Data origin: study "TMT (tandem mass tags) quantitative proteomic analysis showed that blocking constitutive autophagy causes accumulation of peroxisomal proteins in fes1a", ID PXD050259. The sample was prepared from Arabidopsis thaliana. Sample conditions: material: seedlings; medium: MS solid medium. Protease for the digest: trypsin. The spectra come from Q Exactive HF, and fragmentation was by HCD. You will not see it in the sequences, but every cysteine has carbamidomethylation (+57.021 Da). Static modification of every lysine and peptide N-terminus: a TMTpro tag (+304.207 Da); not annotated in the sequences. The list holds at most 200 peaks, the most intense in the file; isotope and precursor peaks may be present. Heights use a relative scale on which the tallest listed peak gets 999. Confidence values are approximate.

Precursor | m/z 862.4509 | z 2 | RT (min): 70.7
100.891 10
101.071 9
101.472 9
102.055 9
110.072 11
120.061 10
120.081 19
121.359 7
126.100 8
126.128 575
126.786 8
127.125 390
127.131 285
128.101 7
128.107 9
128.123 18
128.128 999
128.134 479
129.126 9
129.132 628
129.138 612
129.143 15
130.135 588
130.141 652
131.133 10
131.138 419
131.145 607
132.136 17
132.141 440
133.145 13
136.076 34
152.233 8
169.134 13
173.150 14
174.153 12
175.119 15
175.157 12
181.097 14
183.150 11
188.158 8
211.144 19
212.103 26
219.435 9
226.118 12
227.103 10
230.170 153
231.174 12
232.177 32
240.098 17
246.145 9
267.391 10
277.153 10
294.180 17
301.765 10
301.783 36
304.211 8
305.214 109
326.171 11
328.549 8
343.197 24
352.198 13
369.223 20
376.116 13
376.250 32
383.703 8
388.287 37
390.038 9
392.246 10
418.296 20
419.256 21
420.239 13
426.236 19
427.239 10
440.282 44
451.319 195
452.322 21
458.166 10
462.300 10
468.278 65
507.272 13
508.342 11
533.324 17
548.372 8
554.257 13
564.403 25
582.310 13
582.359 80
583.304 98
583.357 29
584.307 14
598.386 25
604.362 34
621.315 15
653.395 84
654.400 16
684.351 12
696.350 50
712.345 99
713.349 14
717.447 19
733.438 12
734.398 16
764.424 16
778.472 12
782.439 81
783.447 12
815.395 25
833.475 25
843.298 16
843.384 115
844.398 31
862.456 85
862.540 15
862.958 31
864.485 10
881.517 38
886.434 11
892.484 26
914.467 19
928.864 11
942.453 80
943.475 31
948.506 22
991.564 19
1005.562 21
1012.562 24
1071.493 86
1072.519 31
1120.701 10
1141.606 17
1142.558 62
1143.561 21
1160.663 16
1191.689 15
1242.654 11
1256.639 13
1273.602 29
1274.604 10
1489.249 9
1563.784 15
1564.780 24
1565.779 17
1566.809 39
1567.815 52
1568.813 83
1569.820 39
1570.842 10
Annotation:
  451.319 y1+
  582.359 y2+
  653.395 y3+
  782.439 y4+
  881.517 y5+
  1012.562 y6+
  1141.606 y7+
  468.278 b1+
  583.304 b2+
  712.345 b3+
  843.384 b4+
  942.453 b5+
  1071.493 b6+
  764.424 y4-H2O+
  864.485 y5-NH3+
  440.282 a1+
  684.351 a3+
  815.395 a4+
  376.116 int DEM
  102.055 imm E
  136.076 imm Y
  305.214 intact tag
  126.128 reporter ion
  127.125 reporter ion
  127.131 reporter ion
  128.123 reporter ion
  128.128 reporter ion
  128.134 reporter ion
  129.126 reporter ion
  129.132 reporter ion
  129.138 reporter ion
  129.143 reporter ion
  130.135 reporter ion
  130.141 reporter ion
  131.133 reporter ion
  131.138 reporter ion
  131.145 reporter ion
  132.136 reporter ion
  132.141 reporter ion
  133.145 reporter ion
  452.322 y1+ isotope
  584.307 b2+ isotope
  654.400 y3+ isotope
  713.349 b3+ isotope
  783.447 y4+ isotope
Best candidate: YDEMVEAMK
Conf.: 99%
Mods: only the fixed ones
Elemental formula: C63[13C]14H124N12[15N]4O23S2
Calculated monoisotopic mass: 1722.8818 Da
Bonds covered: 8 of 8
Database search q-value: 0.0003
Measured neutral mass: 1722.887 Da
Order not fixed by the main ion series: none